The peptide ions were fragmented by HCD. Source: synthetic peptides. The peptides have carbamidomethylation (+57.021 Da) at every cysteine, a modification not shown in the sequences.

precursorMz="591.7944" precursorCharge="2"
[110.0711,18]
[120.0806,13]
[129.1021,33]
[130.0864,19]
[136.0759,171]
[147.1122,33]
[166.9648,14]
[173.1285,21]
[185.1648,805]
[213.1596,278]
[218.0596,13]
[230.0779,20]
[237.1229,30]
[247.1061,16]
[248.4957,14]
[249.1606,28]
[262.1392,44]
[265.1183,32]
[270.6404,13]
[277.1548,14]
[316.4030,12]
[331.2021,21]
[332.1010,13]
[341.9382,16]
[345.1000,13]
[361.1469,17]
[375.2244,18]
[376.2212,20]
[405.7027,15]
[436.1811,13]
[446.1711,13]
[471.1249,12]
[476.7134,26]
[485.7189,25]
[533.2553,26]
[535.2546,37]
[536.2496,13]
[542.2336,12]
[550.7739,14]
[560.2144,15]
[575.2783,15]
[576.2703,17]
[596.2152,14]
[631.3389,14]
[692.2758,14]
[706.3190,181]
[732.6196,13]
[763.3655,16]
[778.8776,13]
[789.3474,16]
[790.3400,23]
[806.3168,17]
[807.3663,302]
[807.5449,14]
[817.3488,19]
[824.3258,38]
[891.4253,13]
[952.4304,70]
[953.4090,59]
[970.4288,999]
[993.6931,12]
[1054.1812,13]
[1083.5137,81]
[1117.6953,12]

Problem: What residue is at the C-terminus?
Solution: It is lysine (K).

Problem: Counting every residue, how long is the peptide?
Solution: Residue count: 10.

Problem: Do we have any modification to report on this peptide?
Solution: No.

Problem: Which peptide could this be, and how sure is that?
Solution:
* VIYTNGCIDK - 99%

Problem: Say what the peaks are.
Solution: 970.4288 y8 | 185.1648 a2 | 807.3663 y7 | 213.1596 b2 | 706.3190 y6 | 136.0759 imm(Y) | 1083.5137 y9 | 953.4090 y8-NH3 | 262.1392 y2 | 535.2546 y4 | 147.1122 y1 | 129.1021 y1-H2O | 265.1183 int(YT) | 237.1229 int(YT-CO) | 249.1606 int(IY-CO) | 476.7134 y8-H2O++ | 533.2553 y9-H2O++ | 485.7189 y8++ | 376.2212 b3 | 130.0864 y1-NH3 | 375.2244 y3 | 247.1061 int(YT-H2O) | 277.1548 int(IY) | 446.1711 int(GCID) | 436.1811 int(YTNG) | 218.0596 int(GC) | 332.1010 int(NGC)